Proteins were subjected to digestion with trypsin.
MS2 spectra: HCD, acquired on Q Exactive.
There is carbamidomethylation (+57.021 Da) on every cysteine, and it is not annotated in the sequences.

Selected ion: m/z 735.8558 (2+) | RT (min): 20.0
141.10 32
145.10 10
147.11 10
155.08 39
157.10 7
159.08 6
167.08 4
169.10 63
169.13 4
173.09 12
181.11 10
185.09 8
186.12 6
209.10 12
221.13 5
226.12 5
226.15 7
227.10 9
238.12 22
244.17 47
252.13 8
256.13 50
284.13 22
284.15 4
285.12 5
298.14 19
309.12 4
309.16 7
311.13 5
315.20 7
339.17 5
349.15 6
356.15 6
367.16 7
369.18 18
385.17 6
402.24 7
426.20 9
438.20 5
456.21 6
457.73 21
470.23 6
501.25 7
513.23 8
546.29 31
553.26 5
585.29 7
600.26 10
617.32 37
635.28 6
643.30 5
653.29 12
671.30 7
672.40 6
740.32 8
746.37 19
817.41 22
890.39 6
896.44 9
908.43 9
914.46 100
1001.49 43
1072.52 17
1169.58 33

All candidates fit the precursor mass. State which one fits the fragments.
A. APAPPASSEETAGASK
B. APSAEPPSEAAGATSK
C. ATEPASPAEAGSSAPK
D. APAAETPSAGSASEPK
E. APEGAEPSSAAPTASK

ATEPASPAEAGSSAPK, choice C. Tally of matched b and y ions: 2 for A, 5 for B, 17 for C, 4 for D and 4 for E.

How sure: 0.99
Marked peaks:
| m/z | ion |
|---|---|
| 147.11 | y1 +K |
| 244.17 | y2 +P |
| 315.20 | y3 +A |
| 402.24 | y4 +S |
| 546.29 | y6 +GS |
| 617.32 | y7 +A |
| 746.37 | y8 +E |
| 817.41 | y9 +A |
| 914.46 | y10 +P |
| 457.73 | y10(2+) |
| 1001.49 | y11 +S |
| 501.25 | y11(2+) |
| 1072.52 | y12 +A |
| 1169.58 | y13 +P |
| 585.29 | y13(2+) |
| 173.09 | b2 +AT |
| 470.23 | b5 +EPA |
| 226.15 | y2-H2O |
| 896.44 | y10-H2O |
| 155.08 | b2-H2O |
| 284.13 | b3-H2O |
| 145.10 | a2 |
| 141.10 | PA-CO internal |
| 157.10 | SP-CO internal |
| 159.08 | AS internal |
| 167.08 | SP-H2O internal |
| 169.10 | PA internal |
| 185.09 | SP internal |
| 227.10 | EP internal |
| 238.12 | PAS-H2O internal |
| 256.13 | PAS internal |
| 298.14 | EPA internal |
| 369.18 | PAEA internal |
| 385.17 | EPAS internal |
| 426.20 | PAEAG internal |
| 513.23 | PAEAGS internal |
| 553.26 | PASPAE internal |